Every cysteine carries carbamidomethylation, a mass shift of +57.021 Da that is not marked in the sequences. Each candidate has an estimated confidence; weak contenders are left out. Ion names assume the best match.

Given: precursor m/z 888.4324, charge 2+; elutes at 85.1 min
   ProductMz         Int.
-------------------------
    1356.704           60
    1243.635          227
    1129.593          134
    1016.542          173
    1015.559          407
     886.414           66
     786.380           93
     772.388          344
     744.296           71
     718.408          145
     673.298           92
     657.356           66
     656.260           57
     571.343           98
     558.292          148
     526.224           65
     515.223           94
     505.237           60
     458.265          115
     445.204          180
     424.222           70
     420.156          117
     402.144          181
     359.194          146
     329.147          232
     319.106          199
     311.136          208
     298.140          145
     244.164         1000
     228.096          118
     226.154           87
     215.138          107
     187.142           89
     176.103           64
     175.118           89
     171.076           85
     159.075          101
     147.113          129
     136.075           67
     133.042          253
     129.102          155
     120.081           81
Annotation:
mz,ion
147.113,y1 +K
244.164,y2 +P
359.194,y3 +D
458.265,y4 +V
571.343,y5 +I
718.408,y6 +F
1015.559,y9 +PAE
1129.593,y10 +N
1243.635,y11 +N
1356.704,y12 +I
159.075,b2 +TG
319.106,b3 +C
420.156,b4 +T
129.102,y1-H2O
226.154,y2-H2O
402.144,b4-H2O
515.223,b5-H2O
744.296,b7-NH3
187.142,TI-CO internal
215.138,TI internal
298.140,PAE internal
558.292,PAEFI internal
657.356,PAEFIV internal
120.081,imm(F)
133.042,imm(C(cam))
Proposed peptide: TGCTINNPAEFIVDPK, probability 0.99
Error: -3.2 ppm | Share of listed intensity explained: 68% | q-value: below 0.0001 | Species: Rattus norvegicus | Stretches of unproven order: T1-G2, P8-E10

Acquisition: The material is from Rattus norvegicus. The study asks how sympathetic neurons affect cardiomyocyte network dynamics and conduction, using neonatal rat cardiomyocyte monocultures and sympathetic stellate neuron–cardiomyocyte co-cultures. Label-free proteomics compared co-cultures with myocyte monocultures. Only the co-culture runs are in this set. Digestion of the proteins employed trypsin. Acquisition was done on Q Exactive.